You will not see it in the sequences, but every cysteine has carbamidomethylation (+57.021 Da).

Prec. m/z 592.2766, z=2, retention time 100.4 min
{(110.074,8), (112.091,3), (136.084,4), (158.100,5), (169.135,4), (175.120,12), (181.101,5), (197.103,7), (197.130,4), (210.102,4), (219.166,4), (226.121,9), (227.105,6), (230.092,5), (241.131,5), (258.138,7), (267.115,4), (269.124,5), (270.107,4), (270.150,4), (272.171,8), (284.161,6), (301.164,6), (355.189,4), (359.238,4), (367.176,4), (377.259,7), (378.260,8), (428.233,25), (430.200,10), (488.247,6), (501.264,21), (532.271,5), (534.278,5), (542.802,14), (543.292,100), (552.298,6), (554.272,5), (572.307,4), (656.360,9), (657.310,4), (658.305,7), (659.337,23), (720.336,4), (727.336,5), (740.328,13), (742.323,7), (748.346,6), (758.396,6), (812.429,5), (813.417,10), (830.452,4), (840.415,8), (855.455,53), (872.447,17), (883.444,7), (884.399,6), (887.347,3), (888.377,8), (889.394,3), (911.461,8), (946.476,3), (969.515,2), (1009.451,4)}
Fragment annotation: 175.12 y(1)+; 359.24 y(3)+; 301.16 b(3)+; 430.20 b(4)+; 543.29 b(5)+; 658.31 b(6)+; 1009.45 b(9)+; 656.36 y(6)-H3PO4+; 872.45 y(8)-H3PO4+; 197.10 b(2)-NH3+; 727.34 b(7)-H3PO4+; 840.42 b(8)-H3PO4+; 911.46 b(9)-H3PO4+
Best candidate: GRSELDS[+79.9663]LAR, confident, 99%
Modified residues: phosphorylation on S7 | Formula: C44H79N16O20P | Cleavages seen: 6 of 9

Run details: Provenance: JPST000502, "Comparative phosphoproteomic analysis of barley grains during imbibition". Peptides were generated by digestion with trypsin. Instrument of acquisition: TripleTOF 5600.